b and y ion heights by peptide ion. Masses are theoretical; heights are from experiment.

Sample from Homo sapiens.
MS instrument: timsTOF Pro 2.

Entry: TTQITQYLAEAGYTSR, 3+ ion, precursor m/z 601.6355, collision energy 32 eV
m/z 444.2453, abundance 31, assignment b4
m/z 484.2458, abundance 25, assignment y9++
m/z 526.2620, abundance 59, assignment y4
m/z 583.2834, abundance 97, assignment y5
m/z 654.3206, abundance 30, assignment y6
m/z 673.3516, abundance 100, assignment b6
m/z 783.3632, abundance 46, assignment y7
m/z 836.4149, abundance 80, assignment b7
m/z 851.4258, abundance 45, assignment y15++
m/z 854.4003, abundance 51, assignment y8
m/z 967.4843, abundance 30, assignment y9
m/z 1130.5476, abundance 33, assignment y10

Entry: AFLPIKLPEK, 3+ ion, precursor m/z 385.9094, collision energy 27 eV
m/z 276.1554, abundance 54, assignment y2
m/z 373.2082, abundance 74, assignment y3
m/z 412.7657, abundance 79, assignment y7++
m/z 469.3077, abundance 100, assignment y8++
m/z 486.2922, abundance 56, assignment y4
m/z 614.3872, abundance 55, assignment y5
m/z 727.4713, abundance 50, assignment y6
m/z 824.5240, abundance 71, assignment y7

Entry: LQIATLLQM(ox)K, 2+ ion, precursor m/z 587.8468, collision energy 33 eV
m/z 355.2340, abundance 83, assignment b3
m/z 422.2068, abundance 100, assignment y3
m/z 527.3188, abundance 41, assignment b5
m/z 535.2908, abundance 17, assignment y4
m/z 648.3749, abundance 64, assignment y5
m/z 749.4226, abundance 66, assignment y6
m/z 820.4597, abundance 69, assignment y7
m/z 933.5438, abundance 64, assignment y8

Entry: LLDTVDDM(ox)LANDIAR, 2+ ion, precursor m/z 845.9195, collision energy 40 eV
m/z 342.2024, abundance 57, assignment b3
m/z 474.2671, abundance 75, assignment y4
m/z 588.3100, abundance 58, assignment y5
m/z 657.3454, abundance 38, assignment b6
m/z 659.3471, abundance 36, assignment y6
m/z 772.4312, abundance 49, assignment y7
m/z 919.4666, abundance 100, assignment y8
m/z 1034.4935, abundance 47, assignment y9
m/z 1149.5205, abundance 40, assignment y10
m/z 1217.5718, abundance 41, assignment b11

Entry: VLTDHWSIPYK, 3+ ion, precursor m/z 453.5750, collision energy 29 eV
m/z 213.1598, abundance 87, assignment b2
m/z 310.1761, abundance 36, assignment y2
m/z 407.2289, abundance 82, assignment y3
m/z 465.7452, abundance 100, assignment y7++
m/z 566.2933, abundance 52, assignment b5
m/z 573.7825, abundance 77, assignment y9++
m/z 607.3450, abundance 39, assignment y5
m/z 630.3246, abundance 82, assignment y10++
m/z 793.4243, abundance 38, assignment y6
m/z 839.4046, abundance 66, assignment b7
m/z 1045.5101, abundance 31, assignment y8

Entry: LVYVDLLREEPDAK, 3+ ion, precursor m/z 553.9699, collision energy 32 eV
m/z 218.1499, abundance 26, assignment y2
m/z 430.2296, abundance 24, assignment y4
m/z 535.7957, abundance 25, assignment y9++
m/z 559.2722, abundance 35, assignment y5
m/z 593.3091, abundance 52, assignment y10++
m/z 642.8433, abundance 28, assignment y11++
m/z 688.3148, abundance 12, assignment y6
m/z 724.3750, abundance 100, assignment y12++
m/z 773.9092, abundance 50, assignment y13++
m/z 844.4159, abundance 16, assignment y7
m/z 1070.5841, abundance 18, assignment y9
m/z 1185.6110, abundance 19, assignment y10
m/z 1284.6794, abundance 4, assignment y11

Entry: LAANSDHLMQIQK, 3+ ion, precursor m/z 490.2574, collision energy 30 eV
m/z 388.2554, abundance 29, assignment y3
m/z 506.7658, abundance 78, assignment y8++
m/z 516.3140, abundance 46, assignment y4
m/z 607.3033, abundance 56, assignment y10++
m/z 642.8219, abundance 100, assignment y11++
m/z 647.3545, abundance 43, assignment y5
m/z 661.8297, abundance 59, assignment b12++
m/z 678.3405, abundance 62, assignment y12++
m/z 709.3264, abundance 43, assignment b7
m/z 760.4386, abundance 31, assignment y6
m/z 897.4975, abundance 26, assignment y7
m/z 1012.5244, abundance 12, assignment y8
m/z 1099.5564, abundance 21, assignment y9

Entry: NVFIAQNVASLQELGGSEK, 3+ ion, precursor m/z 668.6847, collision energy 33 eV
m/z 214.1186, abundance 83, assignment b2
m/z 361.1870, abundance 61, assignment b3
m/z 363.1874, abundance 72, assignment y3
m/z 420.2089, abundance 30, assignment y4
m/z 474.2711, abundance 65, assignment b4
m/z 477.2303, abundance 89, assignment y5
m/z 545.3082, abundance 67, assignment b5
m/z 559.7880, abundance 96, assignment y11++
m/z 590.3144, abundance 67, assignment y6
m/z 673.3668, abundance 28, assignment b6
m/z 719.3570, abundance 100, assignment y7
m/z 730.3730, abundance 63, assignment y14++
m/z 765.8915, abundance 84, assignment y15++
m/z 787.4097, abundance 48, assignment b7
m/z 847.4156, abundance 45, assignment y8
m/z 886.4781, abundance 29, assignment b8
m/z 895.9678, abundance 38, assignment y17++
m/z 957.5153, abundance 57, assignment b9
m/z 960.4996, abundance 31, assignment y9
m/z 1044.5472, abundance 40, assignment b10
m/z 1047.5317, abundance 33, assignment y10
m/z 1118.5688, abundance 56, assignment y11

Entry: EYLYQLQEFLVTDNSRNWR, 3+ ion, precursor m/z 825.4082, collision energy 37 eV
m/z 569.2606, abundance 65, assignment b4
m/z 947.4442, abundance 100, assignment y7
m/z 953.4819, abundance 69, assignment y15++
m/z 1035.0135, abundance 39, assignment y16++
m/z 1048.4918, abundance 51, assignment y8
m/z 1150.5527, abundance 55, assignment b18++